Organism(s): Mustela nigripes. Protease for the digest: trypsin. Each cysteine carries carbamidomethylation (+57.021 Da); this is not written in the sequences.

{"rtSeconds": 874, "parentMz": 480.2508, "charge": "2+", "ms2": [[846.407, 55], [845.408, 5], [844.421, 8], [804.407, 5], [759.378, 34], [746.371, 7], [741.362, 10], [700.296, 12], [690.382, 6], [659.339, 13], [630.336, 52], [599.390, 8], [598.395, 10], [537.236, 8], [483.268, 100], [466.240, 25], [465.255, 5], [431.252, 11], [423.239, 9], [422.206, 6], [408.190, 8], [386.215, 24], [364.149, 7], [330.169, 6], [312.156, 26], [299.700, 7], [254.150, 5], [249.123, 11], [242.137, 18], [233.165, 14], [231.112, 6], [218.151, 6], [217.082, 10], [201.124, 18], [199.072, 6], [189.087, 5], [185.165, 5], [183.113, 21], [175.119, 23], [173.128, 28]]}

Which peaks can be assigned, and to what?
mz,ion
175.119,y1
386.215,y3
483.268,y4
242.137,y4(2+)
630.336,y5
759.378,y6
846.407,y7
201.124,b2
330.169,b3
465.255,y4-H2O
466.240,y4-NH3
741.362,y6-H2O
183.113,b2-H2O
312.156,b3-H2O
173.128,a2
189.087,internal SE-CO
199.072,internal SE-H2O
217.082,internal SE
364.149,internal SEF

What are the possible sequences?
LSEFPPNR, 0.99

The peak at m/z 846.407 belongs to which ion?
m/z 846.407 is labelled y7, which refers to the last 7 residues (SEFPPNR), charge 1+.

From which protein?
L-lactate dehydrogenase (LOC101686916, A0A8U0NHL0, Mustela putorius), residues 193 to 200.